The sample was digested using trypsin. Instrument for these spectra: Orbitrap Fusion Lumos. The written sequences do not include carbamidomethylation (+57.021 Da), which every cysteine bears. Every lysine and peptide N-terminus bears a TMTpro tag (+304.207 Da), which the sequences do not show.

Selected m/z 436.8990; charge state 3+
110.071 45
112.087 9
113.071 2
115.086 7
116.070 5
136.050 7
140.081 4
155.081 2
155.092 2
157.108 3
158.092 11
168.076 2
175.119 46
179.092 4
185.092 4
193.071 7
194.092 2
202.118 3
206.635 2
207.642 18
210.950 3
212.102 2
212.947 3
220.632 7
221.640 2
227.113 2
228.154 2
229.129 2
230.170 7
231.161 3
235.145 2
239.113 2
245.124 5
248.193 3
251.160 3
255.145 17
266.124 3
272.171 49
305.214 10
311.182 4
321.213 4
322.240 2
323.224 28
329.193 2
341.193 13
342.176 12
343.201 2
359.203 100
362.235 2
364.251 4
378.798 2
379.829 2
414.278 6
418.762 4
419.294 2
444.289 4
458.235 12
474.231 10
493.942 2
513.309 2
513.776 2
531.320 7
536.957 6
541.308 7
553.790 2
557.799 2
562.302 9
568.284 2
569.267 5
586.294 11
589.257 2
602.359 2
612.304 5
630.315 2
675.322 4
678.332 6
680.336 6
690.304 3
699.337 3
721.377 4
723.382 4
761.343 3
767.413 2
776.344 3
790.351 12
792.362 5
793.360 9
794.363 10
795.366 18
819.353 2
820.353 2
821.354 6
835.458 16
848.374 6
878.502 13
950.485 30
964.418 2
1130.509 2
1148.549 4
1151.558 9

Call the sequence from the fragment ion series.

Precursor m/z 436.8990 at 3+ works out to 1307.675 Da neutral mass.

y-ion series, C-terminus onward, starting at 19.018 (water plus a proton):
y1 175.119: +156.101 = R
y3 359.203: +184.084 = a mass that would fit P + S
y4 474.231: +115.028 = D
y5 589.257: +115.026 = D
y6 690.304: +101.047 = T
y7 761.343: +71.039 = A
y8 848.374: +87.031 = S
End of the y ladder to MH+: 460.31 = R with the terminal +304.21

From the N-terminus, the b series, with one proton (1.007) as its origin:
b? 835.458: +834.451 = a gap of unknown composition
b? 950.485: +115.027 = D
How far from the last b ion to MH+ minus water? 340.19 = a gap of unknown composition

Putting the steps together: RSATDD(184.084 Da)R. This is not a full sequence.

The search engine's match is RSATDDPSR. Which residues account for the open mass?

- PS: calculated 184.085, observed 184.084
The peptide's calculated mass is 1307.675 Da.

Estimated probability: 99%
Peaks accounted for:
112.087  R-NH3 immonium
157.108  y1-H2O
158.092  y1-NH3
175.119  y1
231.161  b1²⁺
245.124  y2-NH3
305.214  cleaved tag
341.193  y3-H2O
342.176  y3-NH3
359.203  y3
474.231  y4
531.320  b2-NH3
589.257  y5
602.359  b3-NH3
690.304  y6
761.343  y7
835.458  b5
848.374  y8
950.485  b6